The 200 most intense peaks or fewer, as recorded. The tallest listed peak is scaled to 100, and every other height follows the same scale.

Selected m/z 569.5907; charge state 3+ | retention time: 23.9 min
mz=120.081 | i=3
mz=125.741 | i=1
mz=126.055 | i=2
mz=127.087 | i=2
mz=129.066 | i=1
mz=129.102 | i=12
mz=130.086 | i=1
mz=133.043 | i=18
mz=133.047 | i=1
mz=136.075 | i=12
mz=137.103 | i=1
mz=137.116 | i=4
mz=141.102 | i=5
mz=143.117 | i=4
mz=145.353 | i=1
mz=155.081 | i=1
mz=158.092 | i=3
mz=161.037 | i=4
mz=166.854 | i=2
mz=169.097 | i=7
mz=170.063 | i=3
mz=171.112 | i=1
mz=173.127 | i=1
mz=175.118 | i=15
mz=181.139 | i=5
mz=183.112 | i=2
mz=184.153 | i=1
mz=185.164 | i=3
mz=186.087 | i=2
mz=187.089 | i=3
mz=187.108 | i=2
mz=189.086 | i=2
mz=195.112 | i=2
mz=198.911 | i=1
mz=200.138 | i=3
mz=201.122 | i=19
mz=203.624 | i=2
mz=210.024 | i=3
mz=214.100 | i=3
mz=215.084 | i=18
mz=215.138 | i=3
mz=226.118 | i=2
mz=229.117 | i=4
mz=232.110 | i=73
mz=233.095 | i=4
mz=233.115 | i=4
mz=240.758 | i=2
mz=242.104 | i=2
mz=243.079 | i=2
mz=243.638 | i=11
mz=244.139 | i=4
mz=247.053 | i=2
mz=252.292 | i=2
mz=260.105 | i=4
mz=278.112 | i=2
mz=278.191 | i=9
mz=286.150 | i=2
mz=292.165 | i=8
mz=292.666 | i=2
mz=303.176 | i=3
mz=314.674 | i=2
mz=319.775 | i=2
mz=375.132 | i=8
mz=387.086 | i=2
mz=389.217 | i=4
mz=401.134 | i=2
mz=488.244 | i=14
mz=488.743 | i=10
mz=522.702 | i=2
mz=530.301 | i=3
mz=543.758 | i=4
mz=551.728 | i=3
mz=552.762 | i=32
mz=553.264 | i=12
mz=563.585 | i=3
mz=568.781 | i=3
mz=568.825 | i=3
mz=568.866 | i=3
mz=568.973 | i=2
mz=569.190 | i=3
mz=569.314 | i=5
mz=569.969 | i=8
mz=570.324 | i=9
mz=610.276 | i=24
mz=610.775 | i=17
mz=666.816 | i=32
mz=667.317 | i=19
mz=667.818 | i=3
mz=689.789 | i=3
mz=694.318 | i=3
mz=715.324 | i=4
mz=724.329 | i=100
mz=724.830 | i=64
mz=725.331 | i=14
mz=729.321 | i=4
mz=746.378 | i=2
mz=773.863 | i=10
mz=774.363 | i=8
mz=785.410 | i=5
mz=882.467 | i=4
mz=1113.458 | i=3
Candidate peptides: {"C(cam)VDIDEC(cam)RELNQR": "high, 99%"}
Elemental formula: C66H111N23O26S2
Error: -0.5 ppm
Cleavages seen: 9 of 12
Protein: Latent-transforming growth factor beta-binding protein 3 (LTBP3, Q9NS15)
Location: 1252-1264
Species: Homo sapiens
Precursor neutral mass: 1705.750 Da
Stretches of unproven order: C7-E9, L10-N11
Peak labels: 175.12 y1 +R, 303.18 y2 +Q, 530.30 y4 +LN, 488.24 y7 2+ +C(cam)RE, 552.76 y8 2+ +E, 610.28 y9 2+ +D, 666.82 y10 2+ +I, 724.33 y11 2+ +D, 773.86 y12 2+ +V, 260.11 b2 +C(cam)V, 375.13 b3 +D, 158.09 y1-NH3, 286.15 y2-NH3, 543.76 y8-H2O 2+, 715.32 y11-H2O 2+, 133.04 a1, 232.11 a2, 563.59 prec-H2O 3+, 201.12 int. DI-CO, 229.12 int. DI, 233.12 a2 M+1, 488.74 y7 2+ M+1, 553.26 y8 2+ M+1, 610.78 y9 2+ M+1, 667.32 y10 2+ M+1, 667.82 y10 2+ M+2, 724.83 y11 2+ M+1, 725.33 y11 2+ M+2, 774.36 y12 2+ M+1

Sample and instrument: This sample is of Homo sapiens origin. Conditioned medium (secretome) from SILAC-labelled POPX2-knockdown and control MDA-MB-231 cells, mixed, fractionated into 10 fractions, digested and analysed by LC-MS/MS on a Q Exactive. Protease: trypsin. Method used for fragmentation: HCD.